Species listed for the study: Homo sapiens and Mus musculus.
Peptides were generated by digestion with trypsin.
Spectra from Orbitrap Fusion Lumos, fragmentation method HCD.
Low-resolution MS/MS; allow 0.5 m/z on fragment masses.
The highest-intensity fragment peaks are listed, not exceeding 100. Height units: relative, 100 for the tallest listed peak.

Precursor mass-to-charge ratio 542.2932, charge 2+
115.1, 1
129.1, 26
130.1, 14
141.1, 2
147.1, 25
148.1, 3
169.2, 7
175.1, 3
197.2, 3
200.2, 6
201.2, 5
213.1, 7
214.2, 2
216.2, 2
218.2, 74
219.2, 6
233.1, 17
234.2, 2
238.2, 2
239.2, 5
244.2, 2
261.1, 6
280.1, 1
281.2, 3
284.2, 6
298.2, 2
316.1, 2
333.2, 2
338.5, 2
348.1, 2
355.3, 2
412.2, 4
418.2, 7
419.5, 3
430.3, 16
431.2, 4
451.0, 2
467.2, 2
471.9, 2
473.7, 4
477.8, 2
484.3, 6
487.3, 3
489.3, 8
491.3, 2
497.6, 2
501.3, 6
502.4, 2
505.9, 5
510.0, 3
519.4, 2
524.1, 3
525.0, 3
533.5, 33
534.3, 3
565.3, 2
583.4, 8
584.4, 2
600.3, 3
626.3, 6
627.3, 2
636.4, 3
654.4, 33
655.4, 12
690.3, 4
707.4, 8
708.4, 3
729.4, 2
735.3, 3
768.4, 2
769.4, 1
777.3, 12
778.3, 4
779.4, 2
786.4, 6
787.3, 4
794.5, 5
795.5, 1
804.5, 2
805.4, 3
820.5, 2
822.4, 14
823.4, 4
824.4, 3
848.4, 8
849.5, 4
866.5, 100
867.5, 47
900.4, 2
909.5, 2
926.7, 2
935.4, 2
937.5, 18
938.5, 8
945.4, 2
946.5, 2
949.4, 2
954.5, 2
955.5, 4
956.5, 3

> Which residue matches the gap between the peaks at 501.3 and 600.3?
The gap equals 99.0 and corresponds to valine (V), which has a residue mass of 99.1.

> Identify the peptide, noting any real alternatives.
[+42.0106]-VRGEVAPDAK
Match confidence: probable, 85%

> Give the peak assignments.
129.1 (y1-H2O) | 147.1 (y1) | 200.2 (y2-H2O) | 218.2 (y2) | 281.2 (b2-NH3) | 333.2 (y3) | 412.2 (y4-H2O) | 430.3 (y4) | 431.2 (y4 iso1) | 467.2 (b4-NH3) | 501.3 (y5) | 502.4 (y5 iso1) | 533.5 (prec-H2O(2+)) | 583.4 (b5) | 584.4 (b5 iso1) | 600.3 (y6) | 636.4 (b6-H2O) | 654.4 (b6) | 655.4 (b6 iso1) | 729.4 (y7) | 768.4 (y8-H2O) | 786.4 (y8) | 848.4 (b8-H2O) | 866.5 (b8) | 867.5 (b8 iso1) | 937.5 (b9) | 938.5 (b9 iso1)

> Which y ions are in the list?
y1, y2, y3, y4, y5, y6, y7 and y8.

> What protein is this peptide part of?
Galectin-1 (LGALS1, P09382, Homo sapiens), residues 20 to 29.

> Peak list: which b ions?
b5, b6, b8 and b9.

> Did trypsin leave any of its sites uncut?
Yes: after R2 (1 in all).